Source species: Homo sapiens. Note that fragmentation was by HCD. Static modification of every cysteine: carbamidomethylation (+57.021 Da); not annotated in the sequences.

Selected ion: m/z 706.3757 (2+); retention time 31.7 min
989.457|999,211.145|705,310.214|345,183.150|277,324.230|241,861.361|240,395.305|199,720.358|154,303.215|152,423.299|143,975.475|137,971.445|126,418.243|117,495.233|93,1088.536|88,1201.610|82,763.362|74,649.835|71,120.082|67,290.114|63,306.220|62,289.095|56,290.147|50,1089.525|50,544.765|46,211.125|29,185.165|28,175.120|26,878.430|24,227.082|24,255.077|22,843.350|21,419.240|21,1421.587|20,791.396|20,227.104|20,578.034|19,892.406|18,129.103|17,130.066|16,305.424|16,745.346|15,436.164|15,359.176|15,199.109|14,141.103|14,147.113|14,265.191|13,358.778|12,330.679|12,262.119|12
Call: IPLVPETEDDRK (99%)
Modified residues: none; Chemical formula: C61H102N16O22; Explained intensity: 77%; Protein match: Probable splicing factor YJU2B (YJU2B, P13994); Position in protein: 215-226; Observed mass: 1410.737 Da
Annotated peaks:
  147.113 y1
  303.215 y2
  418.243 y3
  763.362 y6
  892.406 y7
  989.457 y8
  495.233 y8^2+
  1088.536 y9
  544.765 y9^2+
  1201.610 y10
  649.835 y11^2+
  211.145 b2
  324.230 b3
  423.299 b4
  129.103 y1-H2O
  745.346 y6-H2O
  971.445 y8-H2O
  306.220 b3-H2O
  183.150 a2
  395.305 a4
  199.109 internal PE-CO
  227.104 internal PE
  310.214 internal PLV